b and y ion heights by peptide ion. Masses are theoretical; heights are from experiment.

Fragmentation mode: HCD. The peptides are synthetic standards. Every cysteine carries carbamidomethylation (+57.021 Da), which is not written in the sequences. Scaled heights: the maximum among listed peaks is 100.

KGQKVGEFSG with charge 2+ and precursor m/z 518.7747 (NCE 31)
908.447 <100> y9
163.071 <92> y2
437.743 <60> b8^2
727.410 <52> b7
874.478 <50> b8
481.259 <48> b9^2
310.140 <46> y3
442.277 <36> b4
314.182 <30> b3
723.367 <26> y7
541.346 <22> b5
186.124 <16> b2
364.208 <12> b7^2
851.426 <10> y8
595.272 <8> y6
598.367 <6> b6

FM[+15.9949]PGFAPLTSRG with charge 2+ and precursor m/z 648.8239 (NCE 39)
1002.537 <100> y10
630.357 <54> y6
701.394 <20> y7
905.484 <20> y9
295.111 <13> b2
848.462 <11> y8
420.220 <6> y4
315.682 <4> y6^2
319.172 <4> y3
533.304 <4> y5
232.140 <2> y2
501.772 <2> y10^2

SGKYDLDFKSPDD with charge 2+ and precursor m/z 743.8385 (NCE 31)
346.124 <100> y3
433.157 <46> y4
436.219 <36> b4
708.320 <23> y6
551.246 <22> b5
779.357 <22> b7
273.156 <20> b3
561.251 <19> y5
1141.552 <16> b10
664.330 <15> b6
671.812 <14> y11^2
926.425 <14> b8
823.347 <13> y7
1054.520 <13> b9
1051.458 <12> y9
1214.521 <10> y10
249.072 <9> y2
677.320 <8> b12^2
936.431 <7> y8
571.280 <5> b10^2
700.322 <4> y12^2
619.806 <3> b11^2
145.061 <2> b2

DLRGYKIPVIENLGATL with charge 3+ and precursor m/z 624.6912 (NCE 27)
820.462 <100> b15^2
233.150 <88> y2
784.943 <61> b14^2
132.102 <54> y1
870.986 <46> b16^2
699.891 <39> b12^2
756.433 <25> b13^2
846.483 <25> b7
423.745 <18> b7^2
521.806 <11> b9^2
733.399 <11> b6
578.348 <10> b10^2
605.304 <9> b5
642.869 <6> b11^2
229.118 <4> b2
472.272 <4> b8^2
385.219 <3> b3
1042.604 <3> b9
304.187 <2> y3
367.203 <2> b6^2
1284.731 <2> b11

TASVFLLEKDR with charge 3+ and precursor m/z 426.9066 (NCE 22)
553.814 <100> y9^2
173.092 <23> b2
460.764 <19> y7^2
589.332 <18> y10^2
510.298 <8> y8^2
547.283 <5> y4
660.367 <5> y5
387.229 <3> y6^2
418.241 <3> y3
920.520 <3> y7
175.119 <2> y1
773.452 <2> y6
260.124 <1> b3
330.687 <1> y5^2

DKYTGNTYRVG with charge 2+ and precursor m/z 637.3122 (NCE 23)
1030.495 <100> y9
867.432 <92> y8
244.129 <72> b2
579.799 <54> y10^2
766.384 <50> y7
407.193 <48> b3
599.796 <31> b10^2
550.262 <29> b9^2
508.240 <21> b4
595.320 <13> y5
494.272 <10> y4
709.363 <10> y6
331.209 <8> y3
515.751 <8> y9^2
565.262 <5> b5
679.305 <3> b6
780.352 <3> b7
943.416 <3> b8
175.108 <2> y2
1099.517 <1> b9

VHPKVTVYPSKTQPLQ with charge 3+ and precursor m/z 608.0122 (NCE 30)
237.135 <100> b2
898.499 <67> y8
147.076 <60> y1
449.753 <29> y8^2
357.213 <24> y3
793.451 <20> y14^2
761.467 <13> b7
924.530 <12> b8
1061.563 <11> y9
801.446 <10> y7
662.398 <9> b6
462.769 <8> b8^2
260.160 <7> y2
531.285 <6> y9^2
733.412 <6> b13^2
381.237 <5> b7^2
561.351 <4> b5
714.414 <4> y6
838.480 <4> b15^2
1261.679 <3> y11
1160.631 <2> y10
1360.747 <2> y12
331.703 <1> b6^2
462.282 <1> b4
511.295 <1> b9^2

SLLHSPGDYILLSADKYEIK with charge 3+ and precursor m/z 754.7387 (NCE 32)
953.494 <100> y8
970.463 <94> b9
807.400 <72> b8
1066.578 <69> y9
1083.547 <66> b10
538.298 <50> b5
1179.662 <41> y10
260.197 <39> y2
147.113 <34> y1
201.123 <33> b2
906.475 <33> y16^2
862.959 <32> y15^2
1196.631 <30> b11
451.266 <27> b4
866.462 <27> y7
680.398 <25> y5
485.735 <23> b9^2
477.251 <21> y8^2
795.425 <21> y6
552.303 <18> y4
533.793 <17> y9^2
542.277 <14> b10^2
590.335 <14> y10^2
975.004 <12> y17^2
404.203 <9> b8^2
1002.010 <9> b18^2
389.239 <7> y3
598.819 <7> b11^2
1292.746 <7> y11
1309.715 <6> b12
314.207 <5> b3
433.735 <5> y7^2
937.488 <4> b17^2
340.703 <3> y5^2
646.877 <3> y11^2
692.373 <3> b7
814.432 <3> y14^2
1031.546 <3> y18^2
1724.911 <3> y15
398.216 <2> y6^2
655.361 <2> b12^2
1455.809 <2> y12
1467.784 <2> b14

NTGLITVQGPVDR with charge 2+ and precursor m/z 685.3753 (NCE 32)
871.463 <100> y8
984.547 <68> y9
216.098 <56> b2
273.119 <41> b3
543.289 <36> y5
671.347 <36> y6
386.203 <31> b4
770.416 <29> y7
1154.653 <27> y11
175.119 <16> y1
1097.631 <11> y10
486.267 <8> y4
499.287 <4> b5
290.146 <3> y2
600.335 <2> b6

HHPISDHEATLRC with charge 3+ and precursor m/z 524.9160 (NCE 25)
649.812 <100> y11^2
275.125 <34> b2
477.215 <13> b8^2
620.318 <13> y5
718.341 <11> y12^2
412.694 <8> b7^2
443.714 <8> y7^2
749.361 <8> y6
512.733 <5> b9^2
544.743 <5> y9^2
549.281 <5> y4
179.048 <3> y1
687.321 <3> b6

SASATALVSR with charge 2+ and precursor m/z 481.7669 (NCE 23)
804.457 <100> y8
646.388 <88> y6
159.076 <76> b2
545.341 <59> y5
474.303 <47> y4
717.425 <36> y7
361.219 <29> y3
246.108 <25> b3
402.732 <22> y8^2
262.151 <19> y2
317.146 <12> b4
418.193 <12> b5
323.698 <8> y6^2
489.230 <8> b6
438.251 <5> y9^2
602.314 <5> b7
175.119 <3> y1
359.216 <2> y7^2
701.383 <2> b8
875.495 <1> y9

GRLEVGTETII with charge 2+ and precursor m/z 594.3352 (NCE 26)
943.484 <100> b9
472.246 <36> b9^2
842.437 <33> b8
1056.568 <32> b10
245.186 <18> y2
713.394 <13> b7
132.102 <12> y1
555.325 <11> b5
421.722 <9> b8^2
456.257 <7> b4
528.788 <5> b10^2
612.346 <5> b6
346.234 <2> y3
357.201 <2> b7^2
214.130 <1> b2
576.324 <1> y5